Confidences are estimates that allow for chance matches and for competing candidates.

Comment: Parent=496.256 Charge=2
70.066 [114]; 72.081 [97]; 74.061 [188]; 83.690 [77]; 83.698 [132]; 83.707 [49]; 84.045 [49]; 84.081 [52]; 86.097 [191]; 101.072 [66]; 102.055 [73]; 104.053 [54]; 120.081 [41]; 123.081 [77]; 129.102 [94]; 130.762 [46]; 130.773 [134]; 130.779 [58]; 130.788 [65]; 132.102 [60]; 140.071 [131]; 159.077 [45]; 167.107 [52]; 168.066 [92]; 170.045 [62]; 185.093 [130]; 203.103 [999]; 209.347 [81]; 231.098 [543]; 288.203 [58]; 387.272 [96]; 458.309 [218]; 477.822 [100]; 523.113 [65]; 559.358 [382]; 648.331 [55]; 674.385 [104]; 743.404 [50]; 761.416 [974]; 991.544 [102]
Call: TESDTAVRL
Conf.: 99%
Elemental formula: C40H70N12O17 | Theoretical neutral mass: 990.4982 Da | Bond coverage: 7 of 8 | Protein: Rho-associated protein kinase 1 (ROCK1, Q13464) | Protein positions: 556-564 | Stretches of unproven order: T1-E2
Assigned peaks: 72.081 imm. V | 74.061 a1 | 84.045 imm. E-H2O | 86.097 imm. L/I | 102.055 imm. E | 132.102 y1 | 203.103 a2 | 231.098 b2 | 288.203 y2 | 387.272 y3 | 458.309 y4 | 559.358 y5 | 674.385 y6 | 743.404 y7-H2O | 761.416 y7

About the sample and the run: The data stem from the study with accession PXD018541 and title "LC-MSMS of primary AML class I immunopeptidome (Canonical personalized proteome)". The sample was prepared from Homo sapiens. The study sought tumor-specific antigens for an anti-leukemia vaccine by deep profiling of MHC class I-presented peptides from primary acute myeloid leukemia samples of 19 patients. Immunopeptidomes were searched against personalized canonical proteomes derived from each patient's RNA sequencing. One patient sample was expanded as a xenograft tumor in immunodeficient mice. Experimental condition: material: leukemic blasts; clinical group: acute myeloid leukemia; extract: MHC class I peptides. Peptides analyzed as is, no protease digest. Analysis was carried out on Q Exactive HF.